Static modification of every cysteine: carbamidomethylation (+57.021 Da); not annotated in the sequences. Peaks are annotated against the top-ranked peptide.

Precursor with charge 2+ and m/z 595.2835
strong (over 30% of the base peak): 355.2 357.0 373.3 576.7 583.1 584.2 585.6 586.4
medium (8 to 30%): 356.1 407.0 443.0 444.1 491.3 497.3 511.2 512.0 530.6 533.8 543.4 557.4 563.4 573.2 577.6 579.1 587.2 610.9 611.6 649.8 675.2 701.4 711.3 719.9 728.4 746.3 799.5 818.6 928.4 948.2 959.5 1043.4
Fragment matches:
373.3 y3
444.1 y4
543.4 y5
701.4 y7
959.5 y9
746.3 b7
1043.4 b10
355.2 y3-H2O
728.4 b7-H2O
799.5 b8-H2O
928.4 b9-H2O
586.4 precursor-H2O 2+
First choice: ETEESAVAEPK (0.99)
Modifications: none | Molecular formula: C49H80N12O22 | Theoretical neutral mass: 1188.5510 Da

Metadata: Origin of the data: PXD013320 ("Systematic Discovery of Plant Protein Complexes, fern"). Sample from Ceratopteris richardii. Conditions of this sample: run type: fraction series; material: frond extract; extract: native extract, size exclusion chromatography. Proteolytic enzyme: trypsin. Recorded on Orbitrap Fusion. MS2 resolution: low (0.5 m/z tolerance).